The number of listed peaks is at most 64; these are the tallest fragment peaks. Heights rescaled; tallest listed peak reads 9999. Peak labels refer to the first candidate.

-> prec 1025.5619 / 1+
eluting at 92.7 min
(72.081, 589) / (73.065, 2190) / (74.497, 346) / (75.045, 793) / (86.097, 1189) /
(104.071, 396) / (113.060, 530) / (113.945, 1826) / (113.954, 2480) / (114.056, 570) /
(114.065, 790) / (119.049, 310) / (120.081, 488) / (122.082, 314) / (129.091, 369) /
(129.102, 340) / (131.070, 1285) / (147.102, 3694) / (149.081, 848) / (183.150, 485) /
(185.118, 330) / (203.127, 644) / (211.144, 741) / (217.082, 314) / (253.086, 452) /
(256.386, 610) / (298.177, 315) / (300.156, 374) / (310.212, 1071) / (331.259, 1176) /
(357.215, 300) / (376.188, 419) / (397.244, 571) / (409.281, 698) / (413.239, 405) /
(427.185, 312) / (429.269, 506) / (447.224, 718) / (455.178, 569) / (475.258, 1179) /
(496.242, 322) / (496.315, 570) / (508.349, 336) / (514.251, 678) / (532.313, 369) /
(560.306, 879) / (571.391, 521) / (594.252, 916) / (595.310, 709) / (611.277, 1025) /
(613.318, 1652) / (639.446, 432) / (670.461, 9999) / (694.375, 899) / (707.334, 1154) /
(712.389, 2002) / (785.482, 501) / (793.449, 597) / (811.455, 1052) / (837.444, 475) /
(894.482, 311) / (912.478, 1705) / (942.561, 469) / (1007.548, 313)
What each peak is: {"571.391": "y5", "670.461": "y6 +V", "785.482": "y7 +D", "455.178": "b4", "611.277": "b5 +R", "837.444": "b7 +LI", "594.252": "b5-NH3", "707.334": "b6-NH3", "427.185": "a4", "1007.548": "p-H2O", "72.081": "immonium V", "86.097": "immonium L/I"}
Sequence: (pyro)-QEDVRLIGL (almost certain)
Modified residues: cyclisation to pyroglutamate on the N-terminus
Formula: C45H76N12O15
Theoretical neutral mass: 1024.5553 Da
Precursor mass error: -0.7 ppm
Backbone bonds with an ion: 5 of 8
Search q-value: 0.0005
Species: Homo sapiens
Precursor neutral mass: 1024.555 Da

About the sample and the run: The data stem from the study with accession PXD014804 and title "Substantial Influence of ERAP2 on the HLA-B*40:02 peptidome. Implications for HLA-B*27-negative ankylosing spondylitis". The sample originates from Homo sapiens. Experimental condition: strain: HMy2.C1R transfected with HLA-B*40:02; material: B lymphoblastoid cells; extract: HLA class I-bound peptides (W6/32 immunoaffinity, acid elution). A protease was not used on the sample before the peptides were measured. Instrument: Q Exactive; fragmentation: HCD.